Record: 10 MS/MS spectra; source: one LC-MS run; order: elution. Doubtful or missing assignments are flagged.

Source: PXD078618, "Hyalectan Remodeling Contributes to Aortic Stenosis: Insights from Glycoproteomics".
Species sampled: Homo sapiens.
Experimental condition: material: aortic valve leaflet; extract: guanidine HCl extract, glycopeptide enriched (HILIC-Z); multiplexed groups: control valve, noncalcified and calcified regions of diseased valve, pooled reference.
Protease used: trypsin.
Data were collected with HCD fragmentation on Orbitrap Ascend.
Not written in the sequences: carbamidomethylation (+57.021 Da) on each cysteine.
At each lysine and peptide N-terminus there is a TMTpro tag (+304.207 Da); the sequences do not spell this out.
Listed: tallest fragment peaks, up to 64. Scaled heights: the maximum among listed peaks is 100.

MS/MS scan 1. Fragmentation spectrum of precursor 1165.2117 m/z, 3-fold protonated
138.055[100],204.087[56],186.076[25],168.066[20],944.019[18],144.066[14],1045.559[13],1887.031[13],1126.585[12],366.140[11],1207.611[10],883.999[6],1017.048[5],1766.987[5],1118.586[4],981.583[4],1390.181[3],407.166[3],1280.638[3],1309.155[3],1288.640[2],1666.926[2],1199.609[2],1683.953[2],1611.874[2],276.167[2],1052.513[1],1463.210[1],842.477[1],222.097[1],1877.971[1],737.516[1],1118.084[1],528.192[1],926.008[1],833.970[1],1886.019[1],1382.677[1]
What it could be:
1. KEDALN[Glycan:HexNAc5Hex4Fuc1]ETR: fairly confident
Theoretical neutral mass: 3492.6109 Da
Matched intensity: 89%
Cleavages seen: 3 of 8
Protein: Clusterin (CLU, P10909)
Taxon: Homo sapiens
Interpreted peaks:
* 138.055 = HexNAc fragment oxonium
* 204.087 = HexNAc oxonium
* 186.076 = HexNAc-H2O oxonium
* 168.066 = HexNAc-2H2O oxonium
* 944.019 = Y1++
* 144.066 = HexNAc fragment oxonium
* 1045.559 = Y2++
* 1887.031 = Y1+
* 1126.585 = Y3++
* 366.140 = HexHexNAc oxonium
* 1207.611 = Y4++
* 1017.048 = Y1+Fuc++
* 1118.586 = Y2+Fuc++
* 981.583 = b3+
* 1288.640 = Y5++
* 1683.953 = Y0+
* 276.167 = y2+
* 842.477 = Y0++
* 737.516 = b1+
* 528.192 = Hex2HexNAc oxonium

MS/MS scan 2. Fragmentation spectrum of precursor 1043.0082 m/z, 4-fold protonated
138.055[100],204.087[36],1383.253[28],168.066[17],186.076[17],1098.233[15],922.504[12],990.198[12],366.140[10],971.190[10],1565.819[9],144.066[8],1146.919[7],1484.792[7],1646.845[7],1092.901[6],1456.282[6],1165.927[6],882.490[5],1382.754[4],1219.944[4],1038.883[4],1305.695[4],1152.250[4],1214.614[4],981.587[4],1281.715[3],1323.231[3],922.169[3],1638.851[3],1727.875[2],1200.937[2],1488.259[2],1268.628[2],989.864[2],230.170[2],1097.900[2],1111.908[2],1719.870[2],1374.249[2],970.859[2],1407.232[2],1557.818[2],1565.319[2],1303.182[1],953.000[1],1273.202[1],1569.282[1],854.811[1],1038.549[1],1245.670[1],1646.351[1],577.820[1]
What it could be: unassigned

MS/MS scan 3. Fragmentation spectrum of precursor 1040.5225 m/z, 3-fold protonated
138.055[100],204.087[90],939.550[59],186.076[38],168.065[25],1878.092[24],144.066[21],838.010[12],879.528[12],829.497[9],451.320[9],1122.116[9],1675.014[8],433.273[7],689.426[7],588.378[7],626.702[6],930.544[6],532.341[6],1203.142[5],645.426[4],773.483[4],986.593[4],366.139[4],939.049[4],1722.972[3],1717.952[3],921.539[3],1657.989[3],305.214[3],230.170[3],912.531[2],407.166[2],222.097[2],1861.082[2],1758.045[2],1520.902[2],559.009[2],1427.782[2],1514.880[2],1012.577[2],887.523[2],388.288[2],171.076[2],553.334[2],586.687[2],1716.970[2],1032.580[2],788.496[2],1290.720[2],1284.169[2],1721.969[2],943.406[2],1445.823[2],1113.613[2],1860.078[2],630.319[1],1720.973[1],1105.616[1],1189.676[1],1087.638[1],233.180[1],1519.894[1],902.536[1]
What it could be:
1. QVIQN[Glycan:HexNAc4Hex3Fuc1]VTHK: fairly confident
Theoretical neutral mass: 3118.5413 Da
Matched intensity: 83%
Cleavages seen: 8 of 8
Protein: Target of Nesh-SH3 (ABI3BP, Q7Z7G0)
Taxon: Homo sapiens
Interpreted peaks:
* 138.055 = HexNAc fragment oxonium
* 204.087 = HexNAc oxonium
* 939.550 = Y1++
* 186.076 = HexNAc-H2O oxonium
* 168.065 = HexNAc-2H2O oxonium
* 1878.092 = Y1+
* 144.066 = HexNAc fragment oxonium
* 838.010 = Y0++
* 451.320 = y1+
* 1122.116 = Y3++
* 1675.014 = Y0+
* 433.273 = b1+
* 689.426 = y3+
* 588.378 = y2+
* 626.702 = Y1+++
* 532.341 = b2+
* 1203.142 = Y4++
* 645.426 = b3+
* 773.483 = b4+
* 986.593 = b6+
* 366.139 = HexHexNAc oxonium
* 305.214 = tag ion
* 559.009 = Y0+++
* 1012.577 = y6-H2O+
* 887.523 = b5+
* 788.496 = y4+
* 1284.169 = Y5++
* 1087.638 = b7+
* 902.536 = y5+

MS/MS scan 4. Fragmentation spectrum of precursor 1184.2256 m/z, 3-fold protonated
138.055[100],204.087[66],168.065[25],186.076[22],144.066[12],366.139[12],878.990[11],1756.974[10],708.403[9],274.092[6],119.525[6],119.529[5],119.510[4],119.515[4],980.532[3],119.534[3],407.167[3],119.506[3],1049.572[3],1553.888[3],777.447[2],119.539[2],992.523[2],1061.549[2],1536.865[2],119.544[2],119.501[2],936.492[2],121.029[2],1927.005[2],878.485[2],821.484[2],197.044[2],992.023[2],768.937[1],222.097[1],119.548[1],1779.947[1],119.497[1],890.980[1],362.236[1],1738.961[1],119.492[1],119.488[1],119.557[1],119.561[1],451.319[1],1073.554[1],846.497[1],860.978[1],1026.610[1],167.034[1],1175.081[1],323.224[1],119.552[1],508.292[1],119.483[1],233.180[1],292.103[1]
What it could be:
1. GGNVTLPCK with an N-glycan of about 1997 Da, composition not settled: fairly confident
Interpreted peaks:
* 138.055 = HexNAc fragment oxonium
* 204.087 = HexNAc oxonium
* 168.065 = HexNAc-2H2O oxonium
* 186.076 = HexNAc-H2O oxonium
* 144.066 = HexNAc fragment oxonium
* 366.139 = HexHexNAc oxonium
* 878.990 = Y1++
* 1756.974 = Y1+
* 708.403 = y3+
* 980.532 = Y2++
* 1553.888 = Y0+
* 777.447 = Y0++
* 1061.549 = Y3++
* 821.484 = y4+
* 362.236 = b1+
* 451.319 = y1+
* 846.497 = b6+

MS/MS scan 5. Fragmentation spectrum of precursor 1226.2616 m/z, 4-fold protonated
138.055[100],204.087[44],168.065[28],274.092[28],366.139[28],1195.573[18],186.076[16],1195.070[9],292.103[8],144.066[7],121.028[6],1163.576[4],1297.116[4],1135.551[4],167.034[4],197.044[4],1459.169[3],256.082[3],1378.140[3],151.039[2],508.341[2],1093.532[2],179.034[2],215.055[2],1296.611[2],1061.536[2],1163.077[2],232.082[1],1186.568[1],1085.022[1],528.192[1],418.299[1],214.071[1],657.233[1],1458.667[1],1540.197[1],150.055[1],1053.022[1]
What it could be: no confident match

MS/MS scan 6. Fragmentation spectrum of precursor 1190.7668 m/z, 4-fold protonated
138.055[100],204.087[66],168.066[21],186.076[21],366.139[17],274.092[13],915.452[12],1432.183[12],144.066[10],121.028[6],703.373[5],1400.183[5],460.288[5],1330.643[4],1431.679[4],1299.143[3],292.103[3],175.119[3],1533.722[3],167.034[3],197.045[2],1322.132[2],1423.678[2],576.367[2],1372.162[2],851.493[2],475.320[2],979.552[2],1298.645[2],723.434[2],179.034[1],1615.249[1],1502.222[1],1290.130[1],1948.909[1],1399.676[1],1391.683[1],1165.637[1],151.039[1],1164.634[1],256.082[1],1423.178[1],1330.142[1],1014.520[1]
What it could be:
1. GLTFQQNASSM[Oxidation]CVPDQDTAIR with an N-glycan of about 2101 Da, composition not settled: fairly confident
Interpreted peaks:
* 138.055 = HexNAc fragment oxonium
* 204.087 = HexNAc oxonium
* 168.066 = HexNAc-2H2O oxonium
* 186.076 = HexNAc-H2O oxonium
* 366.139 = HexHexNAc oxonium
* 274.092 = NeuAc-H2O oxonium
* 915.452 = y8+
* 1432.183 = Y1++ iso1
* 144.066 = HexNAc fragment oxonium
* 703.373 = y6+
* 460.288 = y4+
* 1431.679 = Y1++
* 292.103 = NeuAc oxonium
* 175.119 = y1+
* 576.367 = b3+
* 851.493 = b5+
* 475.320 = b2+
* 979.552 = b6+
* 723.434 = b4+
* 1165.637 = b8+ iso1
* 1164.634 = b8+
* 1330.142 = Y0++
* 1014.520 = y9+

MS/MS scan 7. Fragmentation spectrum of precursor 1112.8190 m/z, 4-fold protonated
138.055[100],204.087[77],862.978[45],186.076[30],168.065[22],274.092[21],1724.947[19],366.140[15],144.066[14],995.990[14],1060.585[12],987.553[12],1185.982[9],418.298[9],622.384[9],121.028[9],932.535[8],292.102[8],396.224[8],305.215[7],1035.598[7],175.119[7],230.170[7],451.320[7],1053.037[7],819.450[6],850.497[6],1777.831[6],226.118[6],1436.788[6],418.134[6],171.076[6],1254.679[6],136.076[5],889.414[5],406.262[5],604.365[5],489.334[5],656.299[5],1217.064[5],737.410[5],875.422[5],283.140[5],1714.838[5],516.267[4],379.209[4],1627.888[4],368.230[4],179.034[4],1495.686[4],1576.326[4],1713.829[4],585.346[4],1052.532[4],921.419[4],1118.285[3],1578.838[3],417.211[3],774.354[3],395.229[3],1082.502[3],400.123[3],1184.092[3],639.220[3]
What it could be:
1. IADTNITSIPQGLPPSLTELHLDGNK carrying about 1095 Da of N-glycan of unsettled composition: fairly confident
Interpreted peaks:
* 138.055 = HexNAc fragment oxonium
* 204.087 = HexNAc oxonium
* 862.978 = y13++
* 186.076 = HexNAc-H2O oxonium
* 168.065 = HexNAc-2H2O oxonium
* 1724.947 = y13+
* 366.140 = HexHexNAc oxonium
* 144.066 = HexNAc fragment oxonium
* 1060.585 = y17++
* 987.553 = y6+
* 1185.982 = Y1+++
* 418.298 = b1+
* 622.384 = y3+
* 932.535 = b6+
* 396.224 = internal IPQG
* 305.215 = tag ion
* 451.320 = y1+
* 819.450 = b5+
* 850.497 = y5+
* 226.118 = internal PQ
* 604.365 = b3+
* 489.334 = b2+
* 737.410 = y4+
* 283.140 = internal PQG
* 1627.888 = y12+
* 1118.285 = Y0+++
* 395.229 = internal LPPS

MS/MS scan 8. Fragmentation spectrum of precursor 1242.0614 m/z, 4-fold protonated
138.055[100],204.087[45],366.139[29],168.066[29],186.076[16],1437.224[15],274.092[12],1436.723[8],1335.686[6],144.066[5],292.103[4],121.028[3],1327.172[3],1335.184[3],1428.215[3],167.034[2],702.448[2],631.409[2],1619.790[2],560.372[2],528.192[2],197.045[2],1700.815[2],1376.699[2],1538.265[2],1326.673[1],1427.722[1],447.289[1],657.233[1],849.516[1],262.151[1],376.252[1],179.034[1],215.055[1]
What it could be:
1. AALAAFNAQNNGSNFQLEEISR plus an N-glycan near 2296 Da; its composition is open: fairly confident
Interpreted peaks:
* 138.055 = HexNAc fragment oxonium
* 204.087 = HexNAc oxonium
* 366.139 = HexHexNAc oxonium
* 168.066 = HexNAc-2H2O oxonium
* 186.076 = HexNAc-H2O oxonium
* 1437.224 = Y1++ iso1
* 1436.723 = Y1++
* 1335.686 = Y0++ iso1
* 144.066 = HexNAc fragment oxonium
* 1335.184 = Y0++
* 702.448 = b5+
* 631.409 = b4+
* 560.372 = b3+
* 528.192 = Hex2HexNAc oxonium
* 1538.265 = Y2++
* 447.289 = b2+
* 849.516 = b6+
* 262.151 = y2+
* 376.252 = b1+

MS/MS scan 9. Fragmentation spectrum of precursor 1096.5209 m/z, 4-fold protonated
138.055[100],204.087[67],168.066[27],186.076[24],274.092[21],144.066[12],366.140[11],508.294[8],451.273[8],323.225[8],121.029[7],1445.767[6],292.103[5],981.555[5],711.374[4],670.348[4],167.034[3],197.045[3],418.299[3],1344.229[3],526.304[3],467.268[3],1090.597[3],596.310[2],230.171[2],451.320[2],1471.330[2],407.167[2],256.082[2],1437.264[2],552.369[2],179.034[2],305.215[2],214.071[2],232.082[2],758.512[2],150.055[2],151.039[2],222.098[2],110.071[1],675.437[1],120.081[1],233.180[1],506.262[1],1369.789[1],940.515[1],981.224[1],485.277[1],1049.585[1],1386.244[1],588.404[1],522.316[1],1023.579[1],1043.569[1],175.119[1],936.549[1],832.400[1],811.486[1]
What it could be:
1. LGLSFNSISAVDNGSLANTPHLR carrying about 1696 Da of N-glycan of unsettled composition: fairly confident
Interpreted peaks:
* 138.055 = HexNAc fragment oxonium
* 204.087 = HexNAc oxonium
* 168.066 = HexNAc-2H2O oxonium
* 186.076 = HexNAc-H2O oxonium
* 144.066 = HexNAc fragment oxonium
* 366.140 = HexHexNAc oxonium
* 1445.767 = Y1++
* 418.299 = b1+
* 1344.229 = Y0++
* 305.215 = tag ion
* 110.071 = imm(H)
* 675.437 = b4+
* 120.081 = imm(F)
* 588.404 = b3+
* 522.316 = y4+
* 1023.579 = b7+
* 175.119 = y1+
* 936.549 = b6+

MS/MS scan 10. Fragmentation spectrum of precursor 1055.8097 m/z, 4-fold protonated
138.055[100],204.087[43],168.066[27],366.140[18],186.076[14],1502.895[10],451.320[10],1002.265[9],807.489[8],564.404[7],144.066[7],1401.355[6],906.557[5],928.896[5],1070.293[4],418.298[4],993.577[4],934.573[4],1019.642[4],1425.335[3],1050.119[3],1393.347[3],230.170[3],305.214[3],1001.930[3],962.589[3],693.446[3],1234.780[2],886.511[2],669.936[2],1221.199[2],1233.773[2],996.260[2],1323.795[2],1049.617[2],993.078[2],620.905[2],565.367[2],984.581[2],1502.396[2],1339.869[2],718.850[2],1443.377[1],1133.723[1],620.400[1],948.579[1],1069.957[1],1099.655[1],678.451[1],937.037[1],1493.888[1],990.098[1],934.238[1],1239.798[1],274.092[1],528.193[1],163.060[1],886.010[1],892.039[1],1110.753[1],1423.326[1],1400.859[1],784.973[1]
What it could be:
1. IFLKEVNDTLLVNELK plus an N-glycan near 1420 Da; its composition is open: fairly confident
Interpreted peaks:
* 138.055 = HexNAc fragment oxonium
* 204.087 = HexNAc oxonium
* 168.066 = HexNAc-2H2O oxonium
* 366.140 = HexHexNAc oxonium
* 186.076 = HexNAc-H2O oxonium
* 451.320 = y1+
* 1002.265 = Y1+++ iso1
* 807.489 = y4+
* 564.404 = y2+
* 144.066 = HexNAc fragment oxonium
* 906.557 = y5+
* 418.298 = b1+
* 934.573 = Y0+++ iso1
* 1019.642 = y6+
* 305.214 = tag ion
* 1001.930 = Y1+++
* 693.446 = y3+
* 1234.780 = y8+ iso1
* 669.936 = b6++
* 1233.773 = y8+
* 620.905 = b5++ iso1
* 565.367 = b2+
* 1502.396 = Y1++
* 620.400 = b5++
* 678.451 = b3+
* 934.238 = Y0+++
* 1239.798 = b5+
* 528.193 = Hex2HexNAc oxonium
* 1110.753 = b4+
* 1400.859 = Y0++